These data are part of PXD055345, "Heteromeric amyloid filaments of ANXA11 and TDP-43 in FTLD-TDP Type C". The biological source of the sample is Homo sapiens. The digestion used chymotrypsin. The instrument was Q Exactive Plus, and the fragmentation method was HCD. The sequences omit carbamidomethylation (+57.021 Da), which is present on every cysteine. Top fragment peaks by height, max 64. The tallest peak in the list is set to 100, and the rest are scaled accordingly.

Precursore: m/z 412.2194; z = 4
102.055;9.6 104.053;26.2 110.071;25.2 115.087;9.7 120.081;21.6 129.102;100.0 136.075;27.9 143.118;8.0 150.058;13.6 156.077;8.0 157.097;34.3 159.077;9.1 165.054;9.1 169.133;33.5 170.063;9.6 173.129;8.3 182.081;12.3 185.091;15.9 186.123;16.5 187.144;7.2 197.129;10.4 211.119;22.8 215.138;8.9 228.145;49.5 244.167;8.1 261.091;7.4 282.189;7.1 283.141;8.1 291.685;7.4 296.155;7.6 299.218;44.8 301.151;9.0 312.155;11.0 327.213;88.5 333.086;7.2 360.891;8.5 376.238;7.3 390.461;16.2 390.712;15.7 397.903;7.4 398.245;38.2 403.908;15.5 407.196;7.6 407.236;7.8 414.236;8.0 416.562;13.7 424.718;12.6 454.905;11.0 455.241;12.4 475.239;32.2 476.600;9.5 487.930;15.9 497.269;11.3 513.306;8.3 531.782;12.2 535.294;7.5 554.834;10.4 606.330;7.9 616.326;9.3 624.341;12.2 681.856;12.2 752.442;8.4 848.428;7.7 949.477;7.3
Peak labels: 150.058 -> y1 +M | 407.196 -> y3 +KE | 535.294 -> y4 +K | 606.330 -> y5 +A | 848.428 -> y8 +GAN | 424.718 -> y8^2+ | 949.477 -> y9 +T | 475.239 -> y9^2+ | 531.782 -> y10^2+ +I | 624.341 -> y12^2+ +GK | 416.562 -> y12^3+ | 681.856 -> y13^2+ +D | 454.905 -> y13^3+ | 487.930 -> y14^3+ +V | 390.461 -> y15^4+ +P | 185.091 -> b2 +SP | 261.091 -> y2-H2O | 390.712 -> b8-H2O^2+ | 455.241 -> b10-NH3^2+ | 157.097 -> a2 | 301.151 -> int(DGK) | 312.155 -> int(PVD) | 414.236 -> int(DGKI) | 497.269 -> int(PVDGK) | 102.055 -> imm. E | 104.053 -> imm. M
Call: SPVDGKITGANAKKEM (prob. 99%)
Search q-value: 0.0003; Protein's organism: Homo sapiens; Observed mass: 1644.848 Da; Termini: one end was not made by the enzyme